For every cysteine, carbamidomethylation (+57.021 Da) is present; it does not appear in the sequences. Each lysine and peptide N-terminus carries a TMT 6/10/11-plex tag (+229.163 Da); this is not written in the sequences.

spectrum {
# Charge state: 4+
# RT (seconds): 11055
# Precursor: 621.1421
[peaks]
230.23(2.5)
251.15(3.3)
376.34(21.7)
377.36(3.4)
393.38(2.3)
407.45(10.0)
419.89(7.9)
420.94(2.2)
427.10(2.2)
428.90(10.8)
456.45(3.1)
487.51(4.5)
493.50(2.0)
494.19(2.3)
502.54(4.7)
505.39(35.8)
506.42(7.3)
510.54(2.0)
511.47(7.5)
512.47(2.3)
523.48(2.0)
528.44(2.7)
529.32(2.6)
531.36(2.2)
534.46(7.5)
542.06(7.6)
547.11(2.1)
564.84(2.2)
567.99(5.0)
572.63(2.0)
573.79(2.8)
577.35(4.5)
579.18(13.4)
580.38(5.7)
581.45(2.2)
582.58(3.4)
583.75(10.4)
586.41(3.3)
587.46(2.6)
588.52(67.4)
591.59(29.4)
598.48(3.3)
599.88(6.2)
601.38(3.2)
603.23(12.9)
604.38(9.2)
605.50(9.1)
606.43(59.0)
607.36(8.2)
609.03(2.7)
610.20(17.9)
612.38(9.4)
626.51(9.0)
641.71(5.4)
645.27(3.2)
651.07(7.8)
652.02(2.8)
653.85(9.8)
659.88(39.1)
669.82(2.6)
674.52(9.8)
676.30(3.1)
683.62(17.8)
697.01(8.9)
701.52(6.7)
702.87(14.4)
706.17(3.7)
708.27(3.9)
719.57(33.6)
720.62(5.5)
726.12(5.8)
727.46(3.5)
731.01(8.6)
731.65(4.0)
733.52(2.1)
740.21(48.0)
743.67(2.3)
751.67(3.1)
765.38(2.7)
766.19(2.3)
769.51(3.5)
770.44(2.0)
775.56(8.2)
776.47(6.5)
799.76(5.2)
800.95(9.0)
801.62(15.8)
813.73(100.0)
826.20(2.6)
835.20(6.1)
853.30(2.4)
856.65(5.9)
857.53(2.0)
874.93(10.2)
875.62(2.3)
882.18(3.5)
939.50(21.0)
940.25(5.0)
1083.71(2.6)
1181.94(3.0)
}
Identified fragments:
* 376.34 = y1 +K
* 505.39 = y2 +E
* 606.43 = y3 +T
* 719.57 = y4 +L
* 856.65 = y5 +H
* 651.07 = y9^2
* 456.45 = b2 +LL
* 407.45 = b3^2 +K
* 1181.94 = b7
* 591.59 = b7^2
* 683.62 = b9^2 +PS
* 740.21 = b10^2 +I
* 882.18 = b12^2 +FH
* 588.52 = b12^3
* 626.51 = b13^3 +L
* 659.88 = b14^3 +T
* 702.87 = b15^3 +E
* 701.52 = y4-18
* 674.52 = b9-18^2
* 731.01 = b10-18^2
* 813.73 = b11^2 or b3
* 377.36 = y1+i
* 607.36 = y3+i
* 720.62 = y4+i
* 857.53 = y5+i
Peptide call: LLKPTAVPSIFHLTEK
Confidence in the match: very strong
Formula: C109[13C]12H200N23[15N]3O28 | Monoisotopic mass: 2480.5339 Da | Matched intensity: 58% | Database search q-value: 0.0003 | Protein's organism: Homo sapiens | Precursor neutral mass: 2480.539 Da

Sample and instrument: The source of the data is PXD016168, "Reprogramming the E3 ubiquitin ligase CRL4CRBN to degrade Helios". Sample source (organism): Homo sapiens. Recorded for this sample: run type: fraction series; strain: Jurkat; material: cells; health: T-cell acute lymphoblastic leukemia cell line; time: 4 hours; tmt channels: vehicle (DMSO) x3, ALV1 1 µM, ALV2 1 µM; fraction: 18. The protease used was trypsin. For these measurements the instrument was Orbitrap Fusion Lumos and fragmentation was done by CID. Low-resolution MS/MS; allow 0.5 m/z on fragment masses.